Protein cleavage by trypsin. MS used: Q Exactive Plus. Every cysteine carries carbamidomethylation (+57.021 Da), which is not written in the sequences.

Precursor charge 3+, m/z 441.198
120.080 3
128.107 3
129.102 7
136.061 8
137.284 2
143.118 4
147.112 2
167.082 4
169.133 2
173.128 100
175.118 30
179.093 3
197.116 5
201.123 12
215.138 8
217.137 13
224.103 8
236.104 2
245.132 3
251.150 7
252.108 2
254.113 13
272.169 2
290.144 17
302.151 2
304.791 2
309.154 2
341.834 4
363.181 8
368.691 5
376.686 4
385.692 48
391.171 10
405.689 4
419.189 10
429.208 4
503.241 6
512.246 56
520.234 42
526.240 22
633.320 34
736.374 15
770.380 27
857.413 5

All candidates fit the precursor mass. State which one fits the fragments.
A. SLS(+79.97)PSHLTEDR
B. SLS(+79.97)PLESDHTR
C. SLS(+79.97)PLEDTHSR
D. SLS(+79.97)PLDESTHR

Select A (SLS(+79.97)PSHLTEDR).

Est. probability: 99%
Peak labels: 175.118 y1+ | 290.144 y2+ | 419.189 y3+ | 520.234 y4+ | 633.320 y5+ | 770.380 y6+ | 385.692 y6++ | 857.413 y7+ | 429.208 y7++ | 201.123 b2+ | 252.108 y4-NH3++ | 376.686 y6-H2O++ | 512.246 y9-H3PO4++ | 173.128 a2+ | 215.138 LT internal | 251.150 HL internal